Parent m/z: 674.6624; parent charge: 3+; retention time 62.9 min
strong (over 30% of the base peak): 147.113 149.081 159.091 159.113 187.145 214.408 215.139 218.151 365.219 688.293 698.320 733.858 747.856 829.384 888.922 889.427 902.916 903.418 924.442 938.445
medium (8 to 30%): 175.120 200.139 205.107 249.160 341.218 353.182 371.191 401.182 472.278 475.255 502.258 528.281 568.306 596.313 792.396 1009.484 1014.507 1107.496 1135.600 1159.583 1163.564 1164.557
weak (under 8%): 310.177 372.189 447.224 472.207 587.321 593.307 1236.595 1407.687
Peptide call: RDEATDFERFQVYFAK (confidence 0.99)
Theoretical neutral mass: 2020.9643 Da; Protein match: 60S ribosomal protein L14, putative (PF3D7_1431700, Q8ILE8); Residues: 120-135; Stretches of unproven order: R1-E3, A4-D6, F7-Q11
Identified fragments:
ion	m/z
y1	147.113
y2-H2O	200.139
y2	218.151
y3	365.219
b3	401.182
y4	528.281
b6	688.293
b11²⁺	698.320
b12²⁺	747.856
b13²⁺	829.384
b14²⁺	902.916
b14²⁺+i	903.418
y15-H2O²⁺	924.442
b15²⁺	938.445

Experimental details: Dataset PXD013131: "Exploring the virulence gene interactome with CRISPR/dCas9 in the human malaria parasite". The specimen is from Plasmodium falciparum 3D7. Recorded for this sample: strain: 3D7. The protein sample was treated with trypsin for digestion. Data were collected with HCD fragmentation on Q Exactive HF-X.